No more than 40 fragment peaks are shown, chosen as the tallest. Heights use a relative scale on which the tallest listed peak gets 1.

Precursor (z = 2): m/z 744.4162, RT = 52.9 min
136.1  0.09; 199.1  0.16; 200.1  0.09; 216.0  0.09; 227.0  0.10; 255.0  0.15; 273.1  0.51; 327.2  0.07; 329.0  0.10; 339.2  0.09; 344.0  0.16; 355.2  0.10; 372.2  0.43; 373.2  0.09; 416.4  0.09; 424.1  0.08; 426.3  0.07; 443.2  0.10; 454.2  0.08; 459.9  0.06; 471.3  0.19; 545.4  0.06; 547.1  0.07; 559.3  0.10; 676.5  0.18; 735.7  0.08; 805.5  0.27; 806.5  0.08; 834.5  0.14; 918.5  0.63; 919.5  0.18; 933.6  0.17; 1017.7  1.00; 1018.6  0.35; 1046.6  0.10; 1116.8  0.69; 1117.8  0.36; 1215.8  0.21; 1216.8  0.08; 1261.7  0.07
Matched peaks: b3 273.1 | b4-NH3 355.2 | b4 372.2 | b4 13C 373.2 | y3 416.4 | a5 443.2 | b5-NH3 454.2 | y7^2+ 459.9 | b5 471.3 | y4 545.4 | y5 676.5 | prec-H2O^2+ 735.7 | y6 805.5 | y6 13C 806.5 | y7 918.5 | y7 13C 919.5 | y8 1017.7 | y8 13C 1018.6 | y9 1116.8 | y9 13C 1117.8 | y10 1215.8 | y10 13C 1216.8
First choice: GSQVVVIEMELRK
Confidence in the match: confident
Could also be: none found
Formula: C64H114N18O20S; Calculated mass: 1486.8177 Da; Bonds covered: 8 of 12; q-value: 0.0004; Protein match: Myelin protein P0 (Mpz, A0A5F8MPM4); Taxon: Mus musculus; Precursor neutral mass: 1486.818 Da; Residues the ladder does not order: G1-Q3, L11-K13

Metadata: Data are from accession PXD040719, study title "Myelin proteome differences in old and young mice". The sample was obtained from Mus musculus. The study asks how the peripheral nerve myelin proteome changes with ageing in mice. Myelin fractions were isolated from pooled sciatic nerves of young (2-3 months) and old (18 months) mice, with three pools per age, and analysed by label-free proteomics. Sample details: strain: C57BL/6J; material: sciatic nerve myelin fraction (pooled nerves); extract: myelin isolated by sucrose gradient ultracentrifugation. enzyme=trypsin. Instrument used: Orbitrap Fusion Lumos. Fragmentation used: HCD. MS2 resolution: low (0.5 m/z tolerance).